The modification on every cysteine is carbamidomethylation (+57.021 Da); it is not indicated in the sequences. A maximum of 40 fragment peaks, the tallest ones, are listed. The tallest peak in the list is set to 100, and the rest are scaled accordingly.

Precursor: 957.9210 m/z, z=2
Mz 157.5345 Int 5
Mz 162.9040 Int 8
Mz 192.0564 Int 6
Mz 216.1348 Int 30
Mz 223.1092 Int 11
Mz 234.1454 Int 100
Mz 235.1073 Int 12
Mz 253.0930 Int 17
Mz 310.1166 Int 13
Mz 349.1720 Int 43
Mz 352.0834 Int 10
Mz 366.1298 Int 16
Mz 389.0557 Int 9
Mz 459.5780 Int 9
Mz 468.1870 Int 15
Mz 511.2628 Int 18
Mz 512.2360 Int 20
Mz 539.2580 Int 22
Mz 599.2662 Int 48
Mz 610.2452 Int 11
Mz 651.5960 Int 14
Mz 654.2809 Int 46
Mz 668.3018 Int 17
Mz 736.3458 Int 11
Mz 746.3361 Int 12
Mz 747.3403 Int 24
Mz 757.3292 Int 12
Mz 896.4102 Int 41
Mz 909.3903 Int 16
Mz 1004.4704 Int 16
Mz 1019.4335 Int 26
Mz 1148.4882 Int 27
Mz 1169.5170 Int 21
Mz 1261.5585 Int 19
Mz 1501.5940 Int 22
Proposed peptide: VSTGGHDLESGEFSYDSK (very high, 99%)
Mods: none | Elemental formula: C81H119N21O33 | Calculated monoisotopic mass: 1913.8279 Da | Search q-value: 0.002 | Neutral mass: 1913.827 Da
Assignments: y2-H2O (216.1348) | y2 (234.1454) | internal FS (235.1073) | internal HD (253.0930) | internal GHD (310.1166) | y3 (349.1720) | internal SYD (366.1298) | a6 (511.2628) | y4 (512.2360) | b6 (539.2580) | y5 (599.2662) | b7 (654.2809) | y6 (746.3361) | y13^2+ (757.3292) | b9 (896.4102) | y9 (1019.4335) | b12 (1169.5170) | y11 (1261.5585)

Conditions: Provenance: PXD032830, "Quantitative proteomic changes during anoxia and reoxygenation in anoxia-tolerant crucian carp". Sample details: organism: Carassius carassius. The proteins underwent trypsin digestion. The peptides were measured on Q Exactive.